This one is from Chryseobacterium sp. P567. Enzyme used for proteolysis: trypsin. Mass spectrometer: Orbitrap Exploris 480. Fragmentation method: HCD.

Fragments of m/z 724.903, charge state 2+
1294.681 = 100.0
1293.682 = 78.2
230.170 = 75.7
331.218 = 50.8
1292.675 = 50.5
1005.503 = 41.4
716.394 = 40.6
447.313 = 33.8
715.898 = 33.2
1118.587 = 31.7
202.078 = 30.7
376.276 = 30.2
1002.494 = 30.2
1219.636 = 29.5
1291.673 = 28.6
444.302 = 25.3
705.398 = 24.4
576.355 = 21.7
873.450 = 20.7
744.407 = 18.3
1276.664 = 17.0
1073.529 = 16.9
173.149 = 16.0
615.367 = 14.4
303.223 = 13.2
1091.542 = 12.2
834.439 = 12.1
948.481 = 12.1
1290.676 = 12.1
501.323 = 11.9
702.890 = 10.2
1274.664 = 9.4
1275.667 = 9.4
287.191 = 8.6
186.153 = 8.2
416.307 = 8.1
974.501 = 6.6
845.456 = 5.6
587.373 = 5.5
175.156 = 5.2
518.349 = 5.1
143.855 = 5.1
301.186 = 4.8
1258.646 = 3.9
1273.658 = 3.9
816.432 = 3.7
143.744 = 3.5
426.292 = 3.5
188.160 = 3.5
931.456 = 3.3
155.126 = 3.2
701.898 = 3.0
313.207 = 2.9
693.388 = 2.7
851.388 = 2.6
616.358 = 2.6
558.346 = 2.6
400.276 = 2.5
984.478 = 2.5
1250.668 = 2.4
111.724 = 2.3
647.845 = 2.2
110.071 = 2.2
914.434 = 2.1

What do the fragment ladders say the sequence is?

With m/z 724.903 and charge 2+, the precursor has a neutral mass of 1447.791 Da.

The y ions, taken from the C-terminus, build up from water plus a proton (19.018):
y1 376.276: +357.258 = K(+229.16)
y2 447.313: +71.037 = A
y3 576.355: +129.042 = E
y4 705.398: +129.043 = E
y5 834.439: +129.041 = E
y6 948.481: +114.042 = N
y7 1005.503: +57.022 = G
y8 1118.587: +113.084 = L/I
Difference between MH+ and the last y ion: 330.21 = T with the terminal +229.16

Take a proton (1.007) as the start and read the b series from the N-terminus:
b1 331.218: +330.211 = T with the terminal +229.16
b2 444.302: +113.084 = L/I
b3 501.323: +57.021 = G
b4 615.367: +114.044 = N
b5 744.407: +129.040 = E
b6 873.450: +129.043 = E
b7 1002.494: +129.044 = E
b8 1073.529: +71.035 = A
Beyond the last b ion, up to the whole peptide (MH+, less water): 357.26 = K(+229.16)

The spectrum matches [+229.1629]-TLGNEEEAK[+229.1629], whose calculated mass is 1447.792 Da. The mass differences alone cannot distinguish L from I.

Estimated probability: 0.99
Assignments:
- 230.17: intact tag
- 303.22: a1
- 331.22: b1
- 376.28: y1
- 416.31: a2
- 426.29: b2-H2O
- 444.30: b2
- 447.31: y2
- 501.32: b3
- 558.35: y3-H2O
- 576.36: y3
- 587.37: a4
- 615.37: b4
- 705.40: y4
- 715.90: precursor-H2O^2
- 716.39: precursor-NH3^2
- 744.41: b5
- 816.43: y5-H2O
- 834.44: y5
- 845.46: a6
- 873.45: b6
- 931.46: y6-NH3
- 948.48: y6
- 974.50: a7
- 984.48: b7-H2O
- 1002.49: b7
- 1005.50: y7
- 1073.53: b8
- 1118.59: y8